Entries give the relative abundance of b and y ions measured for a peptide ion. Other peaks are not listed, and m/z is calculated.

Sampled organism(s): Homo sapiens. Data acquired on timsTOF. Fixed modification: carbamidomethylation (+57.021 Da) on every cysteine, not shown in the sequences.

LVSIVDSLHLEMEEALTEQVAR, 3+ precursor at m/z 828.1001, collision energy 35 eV
300.192 891 b(3), 345.224 354 y(3)
408.732 599 y(7)²⁺, 473.283 802 y(4)
512.344 411 b(5), 602.326 385 y(5)
603.840 297 b(11)²⁺, 703.373 339 y(6)
733.882 1000 b(13)²⁺, 798.403 713 b(14)²⁺
816.457 172 y(7), 833.921 380 b(15)²⁺
887.495 516 y(8), 890.464 865 b(16)²⁺
928.465 422 y(16)²⁺, 940.987 328 b(17)²⁺
964.546 453 b(9), 1016.537 359 y(9)
1035.512 495 y(18)²⁺, 1092.054 349 y(19)²⁺
1135.570 703 y(20)²⁺, 1145.580 177 y(10)
1154.591 266 b(21)²⁺, 1206.673 250 b(11)
1276.620 312 y(11), 1405.663 151 y(12)

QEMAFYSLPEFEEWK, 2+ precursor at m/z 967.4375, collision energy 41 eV
258.108 265 b(2), 333.192 135 y(2)
389.149 326 b(3), 460.186 857 b(4)
462.235 426 y(3), 591.277 309 y(4)
607.254 459 b(5), 738.346 681 y(5)
770.318 173 b(6), 857.350 495 b(7)
867.388 153 y(6), 964.441 1000 y(7)
970.434 161 b(8), 1077.525 145 y(8)
1164.557 278 y(9), 1196.529 148 b(10)
1327.620 306 y(10), 1343.598 99 b(11)
1474.689 181 y(11), 1545.726 166 y(12)
1676.766 110 y(13)

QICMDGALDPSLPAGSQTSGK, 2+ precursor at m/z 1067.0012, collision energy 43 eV
402.181 625 b(3), 607.305 781 y(6)
735.363 573 y(8), 776.307 1000 b(7)
832.416 469 y(9), 889.391 448 b(8)
1004.418 896 b(9), 1129.585 958 y(12)
1244.612 760 y(13), 1428.733 750 y(15)

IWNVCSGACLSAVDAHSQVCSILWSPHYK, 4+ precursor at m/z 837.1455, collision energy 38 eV
300.171 438 b(2), 316.164 392 y(5)²⁺
409.203 1000 y(6)²⁺, 414.214 383 b(3)
447.235 715 y(3), 465.745 434 y(7)²⁺
513.282 272 b(4), 544.288 328 y(4)
631.320 464 y(5), 673.313 315 b(5)
760.345 157 b(6), 817.366 383 b(7)
817.399 553 y(6), 888.403 272 b(8)
906.946 553 y(15)²⁺, 930.483 387 y(7)
964.460 417 y(16)²⁺, 978.938 485 b(18)²⁺
1013.994 502 y(17)²⁺, 1028.472 392 b(19)²⁺
1048.434 332 b(9), 1049.512 183 y(18)²⁺
1093.028 651 y(19)²⁺, 1130.599 366 y(9)
1149.570 357 y(20)²⁺, 1161.518 128 b(10)
1290.630 136 y(10), 1417.146 183 y(25)²⁺
1418.656 298 b(13)

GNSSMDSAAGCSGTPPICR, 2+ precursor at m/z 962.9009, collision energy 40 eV
335.150 729 y(2), 477.176 239 b(5)
545.286 500 y(4), 592.203 585 b(6)
642.339 1000 y(5), 679.235 505 b(7)
743.387 282 y(6), 750.272 521 b(8)
821.309 298 b(9), 887.440 128 y(8)
1038.362 287 b(11), 1047.471 149 y(9)
1104.492 665 y(10), 1175.530 207 y(11)
1182.415 207 b(13), 1283.463 346 b(14)
1590.652 197 b(17)

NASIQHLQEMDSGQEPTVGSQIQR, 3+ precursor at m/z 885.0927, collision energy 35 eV
394.225 901 y(7)²⁺, 416.262 1000 y(3)
493.275 648 y(9)²⁺, 514.262 352 b(5)
557.796 838 y(10)²⁺, 631.352 260 y(5)
634.290 542 b(11)²⁺, 650.336 993 y(12)²⁺
651.321 451 b(6), 688.374 634 y(6)
693.852 570 y(13)²⁺, 751.366 789 y(14)²⁺
770.346 796 b(14)²⁺, 787.442 655 y(7)
834.868 958 b(15)²⁺, 881.407 718 y(16)²⁺
888.490 747 y(8), 892.464 310 b(8)
983.452 634 b(18)²⁺, 985.543 768 y(9)
1011.963 275 b(19)²⁺, 1021.506 563 b(9)
1114.585 556 y(10), 1176.050 704 b(22)²⁺
1267.574 317 b(11), 1668.728 408 b(15)

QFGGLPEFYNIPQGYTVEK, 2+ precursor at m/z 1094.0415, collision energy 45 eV
276.134 948 b(2), 390.177 927 b(4)
503.261 1000 b(5), 696.356 417 y(6)
729.357 510 b(7), 921.468 698 y(8)
1034.552 490 y(9), 1039.488 458 b(9)
1148.595 844 y(10), 1266.615 562 b(11)
1311.658 344 y(11), 1684.822 490 y(14)

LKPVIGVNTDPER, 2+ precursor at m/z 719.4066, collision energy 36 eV
242.186 782 b(2), 304.162 352 y(2)
401.214 1000 y(3), 438.307 732 b(4)
516.241 190 y(4), 551.392 662 b(5)
608.413 338 b(6), 617.289 521 y(5)
707.481 380 b(7), 731.332 570 y(6)
821.524 810 b(8), 830.400 500 y(7)
887.422 901 y(8), 1000.506 352 y(9)
1037.599 401 b(10), 1099.574 535 y(10)
1196.627 634 y(11)

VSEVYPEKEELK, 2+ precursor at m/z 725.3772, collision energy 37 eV
260.197 136 y(2), 316.150 221 b(3)
389.239 193 y(3), 415.219 563 b(4)
518.282 238 y(4), 578.282 57 b(5)
646.377 213 y(5), 675.335 64 b(6)
775.420 57 y(6), 804.377 52 b(7)
872.472 1000 y(7), 1035.536 204 y(8)
1061.515 130 b(9), 1134.604 178 y(9)
1190.558 105 b(10), 1263.647 58 y(10)
1303.642 132 b(11), 1350.679 33 y(11)

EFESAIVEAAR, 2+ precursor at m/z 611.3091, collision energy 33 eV
277.118 485 b(2), 406.161 702 b(3)
446.236 970 y(4), 493.193 1000 b(4)
545.304 537 y(5), 564.230 381 b(5)
658.388 687 y(6), 729.425 537 y(7)
816.457 284 y(8), 945.500 634 y(9)
1047.499 321 b(10), 1092.568 500 y(10)